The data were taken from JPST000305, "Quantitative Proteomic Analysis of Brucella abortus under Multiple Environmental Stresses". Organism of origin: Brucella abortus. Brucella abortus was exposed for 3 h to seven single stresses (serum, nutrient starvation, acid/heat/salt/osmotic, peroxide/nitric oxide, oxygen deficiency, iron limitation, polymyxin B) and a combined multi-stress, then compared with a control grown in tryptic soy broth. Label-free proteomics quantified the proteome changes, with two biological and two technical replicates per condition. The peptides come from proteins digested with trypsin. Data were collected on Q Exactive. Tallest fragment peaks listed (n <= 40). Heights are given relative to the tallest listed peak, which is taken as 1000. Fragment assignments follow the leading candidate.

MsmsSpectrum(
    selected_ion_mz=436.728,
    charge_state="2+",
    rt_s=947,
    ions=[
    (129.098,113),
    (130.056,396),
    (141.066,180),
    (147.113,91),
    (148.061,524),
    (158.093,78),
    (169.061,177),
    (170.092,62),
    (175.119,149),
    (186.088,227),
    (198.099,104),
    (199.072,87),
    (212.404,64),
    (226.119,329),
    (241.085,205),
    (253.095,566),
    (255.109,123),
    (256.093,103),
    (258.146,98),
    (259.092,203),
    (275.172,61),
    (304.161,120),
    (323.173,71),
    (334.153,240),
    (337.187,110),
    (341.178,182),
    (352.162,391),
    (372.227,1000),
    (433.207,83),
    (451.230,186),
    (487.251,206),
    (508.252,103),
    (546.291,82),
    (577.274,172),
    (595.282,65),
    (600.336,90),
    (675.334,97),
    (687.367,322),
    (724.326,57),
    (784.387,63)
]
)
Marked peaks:
y3 372.227
y6 687.367
b2 186.088
y4 487.251
b2-NH3 169.061
b3-H2O 255.109
b3-NH3 256.093
y2-NH3 258.146
y1 147.113
y5 600.336
a2 158.093
y7-NH3 784.387
y2 275.172
Proposed sequence: ANSLDPQK, very strong
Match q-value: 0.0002; Neutral mass: 871.441 Da
Probably co-isolated: HDVVGSEE (2+, m/z 436.19): y1 148.061, b2 253.095, b3 352.162, b4 451.230, b5 508.252, b6 595.282, b7 724.326